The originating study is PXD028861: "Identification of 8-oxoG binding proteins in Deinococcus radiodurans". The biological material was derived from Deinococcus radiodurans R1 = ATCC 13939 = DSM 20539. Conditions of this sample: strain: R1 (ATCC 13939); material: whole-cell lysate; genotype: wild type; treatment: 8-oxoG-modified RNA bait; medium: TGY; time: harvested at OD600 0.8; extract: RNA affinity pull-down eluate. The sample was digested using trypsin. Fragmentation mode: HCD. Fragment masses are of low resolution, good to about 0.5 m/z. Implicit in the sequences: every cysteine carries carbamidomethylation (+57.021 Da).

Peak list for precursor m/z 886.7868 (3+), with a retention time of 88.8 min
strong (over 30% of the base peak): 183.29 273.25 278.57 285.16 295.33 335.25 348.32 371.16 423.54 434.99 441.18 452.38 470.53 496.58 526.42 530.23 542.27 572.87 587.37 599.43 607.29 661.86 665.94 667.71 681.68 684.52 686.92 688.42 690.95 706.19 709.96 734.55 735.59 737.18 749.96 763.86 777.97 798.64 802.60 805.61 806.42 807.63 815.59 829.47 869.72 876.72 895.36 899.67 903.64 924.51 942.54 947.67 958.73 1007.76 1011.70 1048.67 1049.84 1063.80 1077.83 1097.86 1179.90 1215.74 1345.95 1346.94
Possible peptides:
1. GQVSPTADQTTGAVSPLTAAAFGQNLR, 90%
Modified residues: none
Molecular formula: C113H184N34O40
Theoretical neutral mass: 2657.3409 Da
Mass error: -0.9 ppm
Bonds covered: 7 of 26
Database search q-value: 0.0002
Source protein: peptidylprolyl isomerase (DR_0071, Q9RY79)
Organism: Deinococcus radiodurans
Peaks accounted for:
- 587.37: y5
- 734.55: y6
- 805.61: y7
- 806.42: y7 iso1
- 876.72: y8
- 947.67: y9
- 1048.67: y10
- 1345.95: y13